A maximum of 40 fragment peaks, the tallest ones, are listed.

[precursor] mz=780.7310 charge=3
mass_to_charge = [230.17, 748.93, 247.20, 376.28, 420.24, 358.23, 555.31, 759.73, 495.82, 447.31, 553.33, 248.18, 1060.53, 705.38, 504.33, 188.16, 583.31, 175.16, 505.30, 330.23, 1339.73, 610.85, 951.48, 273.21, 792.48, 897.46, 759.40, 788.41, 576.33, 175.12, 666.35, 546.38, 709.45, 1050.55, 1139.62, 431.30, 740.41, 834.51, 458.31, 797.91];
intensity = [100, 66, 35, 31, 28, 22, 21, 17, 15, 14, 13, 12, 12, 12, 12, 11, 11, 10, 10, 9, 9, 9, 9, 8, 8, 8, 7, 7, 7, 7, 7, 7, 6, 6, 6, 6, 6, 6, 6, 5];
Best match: (tmt)-W(kyn)YM(ox)QFDDDEK(tmt)QK(tmt) (very likely, 90%)
Mods: a TMT 6/10/11-plex tag on the N-terminus, oxidation to kynurenine on W1, oxidation on M3, a TMT 6/10/11-plex tag on K10 and a TMT 6/10/11-plex tag on K12
Molecular formula: C96[13C]12H161N20[15N]3O32S
Calculated monoisotopic mass: 2339.1712 Da
Cleavages seen: 8 of 11
Order not fixed by the main ion series: M3-D6
Peak annotations: [(230.17, "cleaved tag"), (376.28, "y1"), (420.24, "b1"), (431.30, "y3 2+"), (495.82, "y4 2+"), (504.33, "y2"), (553.33, "y5 2+"), (555.31, "a2"), (583.31, "b2"), (610.85, "y6 2+"), (666.35, "b3-CH4SO"), (759.40, "p-CH4SO 3+"), (759.73, "p-CH4SO 3+ isotope")]

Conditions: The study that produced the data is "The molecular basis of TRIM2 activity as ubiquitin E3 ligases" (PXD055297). The study covers Homo sapiens and Mus musculus. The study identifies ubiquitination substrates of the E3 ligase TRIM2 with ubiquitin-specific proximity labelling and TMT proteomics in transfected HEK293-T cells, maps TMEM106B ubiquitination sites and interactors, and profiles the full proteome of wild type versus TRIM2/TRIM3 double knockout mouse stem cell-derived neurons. Recorded for this sample: method: TMT isobaric labelling, high pH reversed-phase fractionation, nanoLC-MS/MS DDA; fraction: fraction 3. Peptides were produced with trypsin as the protease. Tandem mass spectra were obtained by HCD.